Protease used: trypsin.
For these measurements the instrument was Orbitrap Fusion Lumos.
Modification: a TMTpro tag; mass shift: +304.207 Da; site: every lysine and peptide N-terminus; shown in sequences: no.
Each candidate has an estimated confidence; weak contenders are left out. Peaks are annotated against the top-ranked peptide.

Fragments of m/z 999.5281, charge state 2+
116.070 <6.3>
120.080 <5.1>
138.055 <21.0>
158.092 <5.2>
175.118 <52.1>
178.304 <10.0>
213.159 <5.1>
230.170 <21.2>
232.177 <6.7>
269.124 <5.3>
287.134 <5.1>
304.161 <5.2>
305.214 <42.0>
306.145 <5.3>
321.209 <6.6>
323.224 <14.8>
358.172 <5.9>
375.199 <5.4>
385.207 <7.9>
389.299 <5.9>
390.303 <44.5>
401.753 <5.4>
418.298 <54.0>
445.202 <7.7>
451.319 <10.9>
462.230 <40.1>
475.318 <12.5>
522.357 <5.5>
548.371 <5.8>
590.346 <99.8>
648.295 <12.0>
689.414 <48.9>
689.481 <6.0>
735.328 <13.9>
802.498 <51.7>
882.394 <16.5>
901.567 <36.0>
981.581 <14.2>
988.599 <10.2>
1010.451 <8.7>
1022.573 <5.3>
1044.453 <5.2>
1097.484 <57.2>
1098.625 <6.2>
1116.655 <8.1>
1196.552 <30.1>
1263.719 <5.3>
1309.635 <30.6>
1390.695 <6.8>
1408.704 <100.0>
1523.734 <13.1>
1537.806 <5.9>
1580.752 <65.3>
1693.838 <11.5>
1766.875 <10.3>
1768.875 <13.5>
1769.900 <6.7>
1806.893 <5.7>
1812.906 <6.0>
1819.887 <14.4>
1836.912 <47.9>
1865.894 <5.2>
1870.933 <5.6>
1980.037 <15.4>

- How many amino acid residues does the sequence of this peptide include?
  16 amino acid residues.

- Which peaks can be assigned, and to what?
  y1 175.118 | y2 304.161 | y3 375.199 | y4 462.230 | y6 648.295 | y7 735.328 | y8 882.394 | y9 1010.451 | y10 1097.484 | y11 1196.552 | y12 1309.635 | y13 1408.704 | y14 1523.734 | y15 1580.752 | b1 418.298 | b2 475.318 | b3 590.346 | b4 689.414 | b5 802.498 | b6 901.567 | b7 988.599 | b8 1116.655 | b9 1263.719 | y1-NH3 158.092 | y2-NH3 287.134 | y3-NH3 358.172 | y4-NH3 445.202 | y13-H2O 1390.695 | b15-NH3 1806.893 | a1 390.303 | internal VL 213.159 | internal GDVL 385.207 | imm(F) 120.080 | tag ion 305.214

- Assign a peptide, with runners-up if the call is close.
  IGDVLVSQFSGESAER
Confidence: confident
Lower-ranked matches: n/a